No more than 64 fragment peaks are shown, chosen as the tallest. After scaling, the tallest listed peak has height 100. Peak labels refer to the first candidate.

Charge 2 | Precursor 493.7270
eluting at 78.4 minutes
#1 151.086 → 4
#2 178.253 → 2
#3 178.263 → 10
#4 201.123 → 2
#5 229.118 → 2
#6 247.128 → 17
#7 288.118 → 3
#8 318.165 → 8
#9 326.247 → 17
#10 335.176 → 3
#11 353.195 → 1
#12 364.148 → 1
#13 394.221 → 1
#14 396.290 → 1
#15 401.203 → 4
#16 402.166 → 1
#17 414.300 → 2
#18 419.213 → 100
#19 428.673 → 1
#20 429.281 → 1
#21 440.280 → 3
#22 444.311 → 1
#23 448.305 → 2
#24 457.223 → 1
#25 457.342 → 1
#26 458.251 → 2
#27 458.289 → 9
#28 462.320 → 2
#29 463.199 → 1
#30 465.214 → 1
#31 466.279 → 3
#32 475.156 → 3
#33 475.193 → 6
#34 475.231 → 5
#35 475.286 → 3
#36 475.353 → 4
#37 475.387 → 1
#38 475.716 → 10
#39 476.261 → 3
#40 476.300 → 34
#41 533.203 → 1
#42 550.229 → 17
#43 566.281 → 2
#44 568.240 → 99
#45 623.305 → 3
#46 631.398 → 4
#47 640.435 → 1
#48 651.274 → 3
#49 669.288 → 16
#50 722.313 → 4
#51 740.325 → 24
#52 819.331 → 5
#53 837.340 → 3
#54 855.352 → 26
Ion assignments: 247.13: y2 +DL, 318.17: y3 +A, 419.21: y4 +T, 566.28: y5 +F, 623.31: y6 +G, 364.15: b3 +ESF, 568.24: b5 +GF, 669.29: b6 +T, 740.33: b7 +A, 855.35: b8 +D, 229.12: y2-H2O, 401.20: y4-H2O, 550.23: b5-H2O, 651.27: b6-H2O, 722.31: b7-H2O, 837.34: b8-H2O, 288.12: TAD internal
Sequence: ESFGFTADL
Confidence: 0.99
Modified residues: none; Theoretical neutral mass: 985.4393 Da; Precursor mass error: +0.2 ppm; Taxon: Homo sapiens; Observed mass: 985.439 Da; Order taken from the database: E1-F3

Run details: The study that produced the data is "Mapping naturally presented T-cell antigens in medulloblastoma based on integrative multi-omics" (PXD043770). The origin of the sample is Homo sapiens. Experimental condition: material: brain tumor tissue; clinical group: medulloblastoma; extract: HLA class I immunoprecipitation (W6/32). No protease was used to prepare these peptides. Acquired on Orbitrap Fusion Lumos with CID.